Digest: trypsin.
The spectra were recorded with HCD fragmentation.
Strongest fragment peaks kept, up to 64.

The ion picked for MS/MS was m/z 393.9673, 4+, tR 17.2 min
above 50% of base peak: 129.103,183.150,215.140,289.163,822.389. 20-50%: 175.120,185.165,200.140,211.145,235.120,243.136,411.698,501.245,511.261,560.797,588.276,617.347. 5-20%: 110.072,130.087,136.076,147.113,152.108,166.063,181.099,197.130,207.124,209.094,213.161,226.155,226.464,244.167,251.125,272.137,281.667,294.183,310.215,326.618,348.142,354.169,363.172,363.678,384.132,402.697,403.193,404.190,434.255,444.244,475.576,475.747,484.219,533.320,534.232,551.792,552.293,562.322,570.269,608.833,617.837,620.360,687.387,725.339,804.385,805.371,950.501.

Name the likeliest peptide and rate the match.
LEPLVAKPHSPDNR, 99%

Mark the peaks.
imm(H) = 110.07 | y1 = 175.12 | internal PL-28 = 183.15 | internal LV-28 = 185.17 | internal AK = 200.14 | internal PH-28 = 207.12 | internal PL = 211.15 | internal LV = 213.16 | a2 = 215.14 | internal KP = 226.16 | internal PH = 235.12 | b2 = 243.14 | y4^2 = 251.13 | y2-17 = 272.14 | y2 = 289.16 | internal PLV = 310.22 | y6-18^2 = 354.17 | y6^2 = 363.17 | y7-18^2 = 402.70 | y3 = 404.19 | y7^2 = 411.70 | internal AKPH = 434.26 | y12^3 = 444.24 | y8^2 = 475.75 | y4-17 = 484.22 | y4 = 501.25 | y9^2 = 511.26 | internal PHSPD = 534.23 | y10-18^2 = 551.79 | y10-18^2+i = 552.29 | y10^2 = 560.80 | y5-18 = 570.27 | y5 = 588.28 | y11-17^2 = 608.83 | y11^2 = 617.35 | y6 = 725.34 | y7-18 = 804.39 | y7-17 = 805.37 | y7 = 822.39